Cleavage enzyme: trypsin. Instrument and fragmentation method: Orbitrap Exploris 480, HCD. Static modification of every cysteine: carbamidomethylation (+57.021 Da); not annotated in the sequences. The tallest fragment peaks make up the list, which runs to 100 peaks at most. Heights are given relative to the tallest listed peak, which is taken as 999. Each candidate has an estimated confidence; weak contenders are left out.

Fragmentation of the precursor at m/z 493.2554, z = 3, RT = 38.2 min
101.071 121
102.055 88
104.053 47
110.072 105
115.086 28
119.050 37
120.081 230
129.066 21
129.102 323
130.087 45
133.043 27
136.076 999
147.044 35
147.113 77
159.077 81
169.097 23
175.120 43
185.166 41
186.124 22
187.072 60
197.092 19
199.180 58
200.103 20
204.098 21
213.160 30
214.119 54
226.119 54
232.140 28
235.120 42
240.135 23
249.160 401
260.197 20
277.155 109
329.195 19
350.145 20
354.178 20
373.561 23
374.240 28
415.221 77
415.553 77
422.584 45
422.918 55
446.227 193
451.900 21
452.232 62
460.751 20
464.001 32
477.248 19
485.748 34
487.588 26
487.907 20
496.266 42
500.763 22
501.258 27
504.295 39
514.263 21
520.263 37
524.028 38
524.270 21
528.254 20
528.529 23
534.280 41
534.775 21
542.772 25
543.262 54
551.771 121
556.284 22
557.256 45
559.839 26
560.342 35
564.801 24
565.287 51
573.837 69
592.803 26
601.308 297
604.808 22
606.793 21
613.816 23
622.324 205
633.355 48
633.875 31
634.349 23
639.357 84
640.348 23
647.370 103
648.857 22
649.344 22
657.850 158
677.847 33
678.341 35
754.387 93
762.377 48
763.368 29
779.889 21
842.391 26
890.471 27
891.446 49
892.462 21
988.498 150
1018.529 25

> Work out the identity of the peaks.
147.113 y1 +K; 260.197 y2 +L; 374.240 y3 +N; 639.357 y5 +HQ; 754.387 y6 +D; 891.446 y7 +H; 446.227 y7^2; 988.498 y8 +P; 551.771 y9^2 +N; 601.308 y10^2 +V; 657.850 y11^2 +L; 277.155 b2 +YL; 129.102 y1-18; 130.087 y1-17; 485.748 y8-18^2; 542.772 y9-18^2; 543.262 y9-17^2; 354.178 b6-17^2; 249.160 a2; 185.166 int(LV-28); 186.124 int(VN-28); 213.160 int(LV); 214.119 int(VN); 235.120 int(PH); 350.145 int(PHD); 101.071 immonium Q; 110.072 immonium H; 136.076 immonium Y

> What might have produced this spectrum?
YLVNPHDHQNLK [near certain]

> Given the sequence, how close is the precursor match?
Compared with the calculated m/z (493.2564), the error amounts to -2.0 ppm.

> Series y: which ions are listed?
y1, y2, y3, y5, y6, y7, y8, y9, y10 and y11.

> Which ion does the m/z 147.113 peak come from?
The peak at m/z 147.113 belongs to y1, i.e. the last residue (K), charge 1+.

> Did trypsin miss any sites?
Missed cleavages: none.